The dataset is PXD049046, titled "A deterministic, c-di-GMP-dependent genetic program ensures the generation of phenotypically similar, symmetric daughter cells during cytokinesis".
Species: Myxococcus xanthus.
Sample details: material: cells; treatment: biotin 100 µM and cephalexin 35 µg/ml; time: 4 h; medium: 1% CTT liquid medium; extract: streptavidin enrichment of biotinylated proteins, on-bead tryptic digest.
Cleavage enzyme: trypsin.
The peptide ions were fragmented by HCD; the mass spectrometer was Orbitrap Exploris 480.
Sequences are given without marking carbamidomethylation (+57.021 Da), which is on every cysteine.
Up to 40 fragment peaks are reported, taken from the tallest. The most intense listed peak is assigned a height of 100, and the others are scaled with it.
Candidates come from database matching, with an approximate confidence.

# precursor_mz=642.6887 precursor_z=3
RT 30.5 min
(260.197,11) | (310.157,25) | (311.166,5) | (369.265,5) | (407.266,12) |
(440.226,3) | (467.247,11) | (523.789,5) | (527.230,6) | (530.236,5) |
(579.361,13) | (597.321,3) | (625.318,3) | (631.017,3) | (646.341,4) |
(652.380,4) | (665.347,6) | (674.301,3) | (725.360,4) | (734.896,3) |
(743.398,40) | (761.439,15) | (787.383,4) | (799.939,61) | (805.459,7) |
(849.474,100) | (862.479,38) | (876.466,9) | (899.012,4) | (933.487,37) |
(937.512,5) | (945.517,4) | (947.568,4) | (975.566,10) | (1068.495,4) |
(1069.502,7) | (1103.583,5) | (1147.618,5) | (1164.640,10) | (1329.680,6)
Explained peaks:
| m/z | ion |
|---|---|
| 260.197 | y2 +LK |
| 407.266 | y3 +F |
| 761.439 | y4 +K(+226.08) |
| 876.466 | y5 +D |
| 933.487 | y6 +G |
| 467.247 | y6^2 |
| 523.789 | y7^2 +L |
| 1103.583 | y8 +G |
| 1329.680 | y10 +PE |
| 665.347 | y10^2 |
| 743.398 | y11^2 +R |
| 799.939 | y12^2 +I |
| 849.474 | y13^2 +V |
| 899.012 | y14^2 +V |
| 579.361 | b5-18 |
| 805.459 | b7-18 |
| 862.479 | b8-18 |
| 975.566 | b9-18 |
| 1147.618 | b11-18 |
| 440.226 | int RPEG |
| 527.230 | int GDK(+226.08) |
| 674.301 | int GDK(+226.08)F |
Candidates:
1. EVVIRPEGLGDK(+226.08)FLK - 0.90
Molecular formula: C88H144N22O24S; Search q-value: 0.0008; Precursor neutral mass: 1925.044 Da; Order not fixed by the main ion series: P6-E7, L14-K15